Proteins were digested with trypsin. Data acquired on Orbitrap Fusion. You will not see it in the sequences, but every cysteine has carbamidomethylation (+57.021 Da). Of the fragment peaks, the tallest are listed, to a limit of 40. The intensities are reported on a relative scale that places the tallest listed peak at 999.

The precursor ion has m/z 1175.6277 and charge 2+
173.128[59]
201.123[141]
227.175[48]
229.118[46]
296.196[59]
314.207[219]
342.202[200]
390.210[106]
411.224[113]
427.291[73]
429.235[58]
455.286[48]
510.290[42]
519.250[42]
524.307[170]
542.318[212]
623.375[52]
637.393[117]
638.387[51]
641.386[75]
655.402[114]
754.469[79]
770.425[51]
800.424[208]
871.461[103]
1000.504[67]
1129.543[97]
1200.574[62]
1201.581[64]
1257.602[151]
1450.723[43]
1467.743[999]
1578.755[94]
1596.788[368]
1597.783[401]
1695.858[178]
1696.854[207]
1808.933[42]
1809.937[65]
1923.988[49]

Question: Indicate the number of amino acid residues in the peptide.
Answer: 23 residues.

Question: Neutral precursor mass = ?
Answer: It is 2349.241 Da, since (m/z − 1.00728) × 2 gives that value.

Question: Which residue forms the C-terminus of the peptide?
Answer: That is arginine (R).

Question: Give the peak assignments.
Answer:
1467.743: y15
1597.783: y16+i
1596.788: y16
314.207: b3
542.318: b5
800.424: y8
1696.854: y17+i
342.202: internal-LLD
1695.858: y17
524.307: b5-H2O
1257.602: y13
201.123: b2
637.393: b6-H2O
655.402: b6
411.224: internal-EAPL
390.210: y4
871.461: y9
1129.543: y11
754.469: b7
427.291: b4
1000.504: y10
1809.937: y18+i
1201.581: y12+i
1200.574: y12
296.196: b3-H2O
173.128: a2
227.175: internal-LL
455.286: internal-LLLD
229.118: internal-LD
1450.723: y15-NH3
519.250: y5
1808.933: y18

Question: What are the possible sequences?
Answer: SLLLDLVEPLGAEEAPLAESAGR - firm

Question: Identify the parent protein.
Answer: Molybdopterin molybdenumtransferase (moaA, Q5LRH5, Ruegeria pomeroyi), residues 9 to 31.

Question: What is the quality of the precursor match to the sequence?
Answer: Theory gives m/z 1175.6287; the error is then -0.8 ppm.

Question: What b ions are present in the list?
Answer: b2, b3, b4, b5, b6 and b7.